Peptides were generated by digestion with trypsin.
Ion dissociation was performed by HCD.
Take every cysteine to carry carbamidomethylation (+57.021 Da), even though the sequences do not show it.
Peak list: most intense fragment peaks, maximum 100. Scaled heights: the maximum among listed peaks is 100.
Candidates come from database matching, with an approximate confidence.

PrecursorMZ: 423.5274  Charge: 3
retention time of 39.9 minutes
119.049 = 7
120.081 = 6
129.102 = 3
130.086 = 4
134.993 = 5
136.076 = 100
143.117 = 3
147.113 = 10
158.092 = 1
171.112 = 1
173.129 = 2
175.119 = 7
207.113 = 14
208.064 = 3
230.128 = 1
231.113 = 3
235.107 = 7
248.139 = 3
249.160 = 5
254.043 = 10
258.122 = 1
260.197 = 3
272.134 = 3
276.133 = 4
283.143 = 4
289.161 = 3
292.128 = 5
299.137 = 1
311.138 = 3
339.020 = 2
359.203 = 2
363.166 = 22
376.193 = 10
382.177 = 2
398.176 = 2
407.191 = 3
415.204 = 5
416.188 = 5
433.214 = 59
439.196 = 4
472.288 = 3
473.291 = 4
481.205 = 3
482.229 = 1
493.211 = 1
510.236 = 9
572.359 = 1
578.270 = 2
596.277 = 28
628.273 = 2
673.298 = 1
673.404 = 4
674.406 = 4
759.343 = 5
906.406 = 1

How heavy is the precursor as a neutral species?
1267.560 Da, i.e. (m/z − 1.00728) × 3.

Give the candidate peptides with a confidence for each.
AYQFYYGSNR
Conf.: 99%
Could also be: -

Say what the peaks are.
y1 175.119
y2 289.161
y3 376.193
y4 433.214
y5 596.277
y6 759.343
y7 906.406
b2 235.107
b3 363.166
b4 510.236
b5 673.298
y1-NH3 158.092
y2-NH3 272.134
y4-H2O 415.204
y4-NH3 416.188
y5-H2O 578.270
b4-NH3 493.211
a2 207.113
internal-QF-CO 248.139
internal-QF 276.133
internal-FY-CO 283.143
internal-YQ 292.128
internal-FY 311.138
internal-YQF 439.196
F immonium 120.081
Y immonium 136.076

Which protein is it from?
Protein APCDD1 (APCDD1, Q8J025), residues 105 to 114.

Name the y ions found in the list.
y1, y2, y3, y4, y5, y6 and y7.

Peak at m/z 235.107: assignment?
What appears at m/z 235.107 is b2, namely the first 2 residues (AY), charge 1+.

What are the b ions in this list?
b2, b3, b4 and b5.